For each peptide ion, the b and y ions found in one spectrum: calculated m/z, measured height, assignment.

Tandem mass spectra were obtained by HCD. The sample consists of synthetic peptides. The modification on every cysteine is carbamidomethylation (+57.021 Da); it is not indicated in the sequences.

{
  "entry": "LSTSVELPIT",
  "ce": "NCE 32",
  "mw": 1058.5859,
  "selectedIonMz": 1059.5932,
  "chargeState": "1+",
  "ions": [[201.123, 0.15, "b(2)"], [233.150, 0.11, "y(2)"], [330.202, 1.00, "y(3)"], [389.203, 0.14, "b(4)"], [443.286, 0.45, "y(4)"], [488.271, 0.15, "b(5)"], [617.314, 0.70, "b(6)"], [730.398, 0.42, "b(7)"], [827.451, 0.16, "b(8)"], [940.535, 0.16, "b(9)"]]
}

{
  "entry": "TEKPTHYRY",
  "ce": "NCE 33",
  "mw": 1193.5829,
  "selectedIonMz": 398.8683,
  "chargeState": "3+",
  "ions": [[182.081, 0.01, "y(1)"], [231.098, 0.09, "b(2)"], [319.656, 0.34, "y(4)^2"], [338.182, 0.29, "y(2)"], [370.180, 0.16, "y(5)^2"], [418.706, 0.54, "y(6)^2"], [482.754, 0.22, "y(7)^2"], [501.246, 0.63, "y(3)"], [547.275, 0.03, "y(8)^2"], [557.293, 0.01, "b(5)"], [638.305, 0.54, "y(4)"], [739.352, 0.47, "y(5)"], [836.405, 1.00, "y(6)"]]
}

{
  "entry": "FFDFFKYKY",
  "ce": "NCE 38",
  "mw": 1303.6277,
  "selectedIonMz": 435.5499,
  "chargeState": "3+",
  "ions": [[182.081, 0.61, "y(1)"], [295.144, 0.28, "b(2)"], [310.176, 1.00, "y(2)"], [374.705, 0.08, "y(5)^2"], [410.171, 0.83, "b(3)"], [448.239, 0.14, "y(6)^2"], [473.239, 0.45, "y(3)"], [505.753, 0.06, "y(7)^2"], [557.239, 0.04, "b(4)"], [579.287, 0.02, "y(8)^2"], [601.334, 0.45, "y(4)"], [748.403, 0.28, "y(5)"], [895.471, 0.09, "y(6)"], [1010.498, 0.08, "y(7)"]]
}

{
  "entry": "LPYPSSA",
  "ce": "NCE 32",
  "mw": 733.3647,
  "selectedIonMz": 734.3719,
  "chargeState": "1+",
  "ions": [[177.087, 0.05, "y(2)"], [211.144, 0.27, "b(2)"], [264.119, 0.07, "y(3)"], [361.172, 1.00, "y(4)"], [374.207, 0.16, "b(3)"], [471.260, 0.06, "b(4)"], [524.235, 0.15, "y(5)"], [558.292, 0.03, "b(5)"], [621.288, 0.14, "y(6)"]]
}

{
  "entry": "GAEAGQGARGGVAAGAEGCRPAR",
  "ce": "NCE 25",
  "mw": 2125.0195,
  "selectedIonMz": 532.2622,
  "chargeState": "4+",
  "ions": [[129.066, 0.17, "b(2)"], [258.108, 0.13, "b(3)"], [329.146, 0.07, "b(4)"], [348.838, 0.01, "y(10)^3"], [358.685, 0.01, "y(6)^2"], [372.517, 0.03, "y(11)^3"], [386.167, 0.02, "b(5)"], [487.235, 0.11, "y(9)^2"], [495.588, 0.03, "y(15)^3"], [506.252, 0.02, "b(12)^2"], [519.267, 0.03, "y(16)^3"], [522.754, 0.10, "y(10)^2"], [538.274, 0.26, "y(17)^3"], [558.272, 0.13, "y(11)^2"], [580.961, 0.12, "y(18)^3"], [599.968, 0.96, "y(19)^3"], [607.807, 0.01, "y(12)^2"], [623.647, 1.00, "y(20)^3"], [664.828, 0.03, "y(14)^2"], [666.661, 0.77, "y(21)^3"]]
}

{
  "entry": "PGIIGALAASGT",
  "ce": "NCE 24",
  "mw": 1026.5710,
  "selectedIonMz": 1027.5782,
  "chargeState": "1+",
  "ions": [[155.081, 0.01, "b(2)"], [268.166, 0.09, "b(3)"], [335.156, 0.02, "y(4)"], [381.250, 0.21, "b(4)"], [406.193, 0.02, "y(5)"], [438.271, 0.07, "b(5)"], [509.308, 0.48, "b(6)"], [519.277, 0.04, "y(6)"], [590.314, 0.03, "y(7)"], [622.392, 0.72, "b(7)"], [647.336, 0.15, "y(8)"], [693.429, 0.86, "b(8)"], [760.420, 0.11, "y(9)"], [764.466, 1.00, "b(9)"], [851.499, 0.66, "b(10)"], [873.504, 0.02, "y(10)"], [908.520, 0.27, "b(11)"]]
}

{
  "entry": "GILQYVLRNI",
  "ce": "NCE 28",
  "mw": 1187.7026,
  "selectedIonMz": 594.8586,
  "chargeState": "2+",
  "ions": [[132.102, 0.05, "y(1)"], [171.113, 0.02, "b(2)"], [246.145, 0.05, "y(2)"], [284.197, 0.02, "b(3)"], [402.246, 0.17, "y(3)"], [412.255, 0.20, "b(4)"], [472.290, 0.04, "b(8)^2"], [515.330, 0.31, "y(4)"], [529.311, 0.02, "b(9)^2"], [575.319, 0.09, "b(5)"], [614.398, 0.49, "y(5)"], [674.387, 0.04, "b(6)"], [777.462, 1.00, "y(6)"], [787.471, 0.02, "b(7)"], [943.572, 0.12, "b(8)"], [1057.615, 0.04, "b(9)"]]
}

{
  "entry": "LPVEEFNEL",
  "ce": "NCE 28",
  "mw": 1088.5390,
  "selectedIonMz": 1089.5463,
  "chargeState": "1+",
  "ions": [[211.144, 0.24, "b(2)"], [310.213, 0.17, "b(3)"], [375.187, 0.07, "y(3)"], [439.255, 0.58, "b(4)"], [522.256, 0.08, "y(4)"], [568.298, 1.00, "b(5)"], [651.298, 0.06, "y(5)"], [715.366, 0.67, "b(6)"], [780.341, 0.11, "y(6)"], [829.409, 0.51, "b(7)"], [879.409, 0.02, "y(7)"], [958.452, 0.87, "b(8)"], [976.462, 0.35, "y(8)"]]
}

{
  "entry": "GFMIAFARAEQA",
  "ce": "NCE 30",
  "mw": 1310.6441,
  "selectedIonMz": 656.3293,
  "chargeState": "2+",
  "ions": [[205.097, 0.26, "b(2)"], [218.114, 0.07, "y(2)"], [336.138, 0.51, "b(3)"], [449.222, 0.08, "b(4)"], [520.259, 0.05, "b(5)"], [574.294, 0.12, "y(5)"], [645.331, 0.24, "y(6)"], [667.327, 0.01, "b(6)"], [792.400, 0.58, "y(7)"], [863.437, 1.00, "y(8)"], [894.465, 0.05, "b(8)"], [965.503, 0.03, "b(9)"], [976.521, 0.31, "y(9)"], [1094.545, 0.12, "b(10)"], [1107.562, 0.09, "y(10)"]]
}

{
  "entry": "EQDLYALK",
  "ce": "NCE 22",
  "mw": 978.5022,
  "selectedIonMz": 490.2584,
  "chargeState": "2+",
  "ions": [[147.113, 0.24, "y(1)"], [258.108, 0.08, "b(2)"], [260.197, 0.22, "y(2)"], [331.234, 0.70, "y(3)"], [425.737, 0.04, "y(7)^2"], [494.297, 1.00, "y(4)"], [607.381, 0.20, "y(5)"], [722.408, 0.75, "y(6)"], [850.467, 0.02, "y(7)"]]
}

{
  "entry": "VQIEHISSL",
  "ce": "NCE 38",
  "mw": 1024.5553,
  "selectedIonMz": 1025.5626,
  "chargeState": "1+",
  "ions": [[219.134, 0.03, "y(2)"], [228.134, 1.00, "b(2)"], [306.166, 0.01, "y(3)"], [341.218, 0.29, "b(3)"], [470.261, 0.19, "b(4)"], [556.309, 0.08, "y(5)"], [607.320, 0.42, "b(5)"], [685.352, 0.02, "y(6)"], [720.404, 0.06, "b(6)"], [807.436, 0.01, "b(7)"], [894.468, 0.01, "b(8)"]]
}